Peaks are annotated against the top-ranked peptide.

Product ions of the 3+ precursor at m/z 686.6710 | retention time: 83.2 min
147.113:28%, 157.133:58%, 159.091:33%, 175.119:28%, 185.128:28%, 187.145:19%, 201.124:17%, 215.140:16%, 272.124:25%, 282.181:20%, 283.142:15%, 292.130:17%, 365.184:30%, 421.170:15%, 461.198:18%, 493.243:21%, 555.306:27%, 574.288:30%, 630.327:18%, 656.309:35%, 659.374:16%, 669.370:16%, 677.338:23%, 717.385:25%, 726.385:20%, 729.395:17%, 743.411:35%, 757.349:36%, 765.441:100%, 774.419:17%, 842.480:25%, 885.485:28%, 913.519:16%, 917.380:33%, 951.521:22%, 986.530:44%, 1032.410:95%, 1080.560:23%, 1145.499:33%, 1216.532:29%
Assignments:
y1 +K 147.113
y3 +SM 365.184
y4 +Q 493.243
y5 +Y 656.309
y6 +T 757.349
y7 +C(+57.02) 917.380
y8 +D 1032.410
y9 +I 1145.499
y10 +A 1216.532
b2 +AL 185.128
b6 630.327
b7 +L 743.411
b8 +V 842.480
b9 +A 913.519
b7-17 726.385
a2 157.133
int. PAL 282.181
int. NPA 283.142
int. YQ 292.130
Peptide call: ALYNPALVAIDC(+57.02)TYQSMK (near certain, 99%)
Molecular formula: C91H144N22O28S2
Calculated monoisotopic mass: 2056.9962 Da
Precursor error: -2.4 ppm
Matched intensity: 51%
Cleavages seen: 12 of 17
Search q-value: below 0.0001

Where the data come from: Sample from Nasonia vitripennis. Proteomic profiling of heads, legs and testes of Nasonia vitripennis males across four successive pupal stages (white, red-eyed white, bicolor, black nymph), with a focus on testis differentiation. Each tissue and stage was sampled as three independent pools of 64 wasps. Digestion was done with trypsin. The peptides were measured on Q Exactive HF.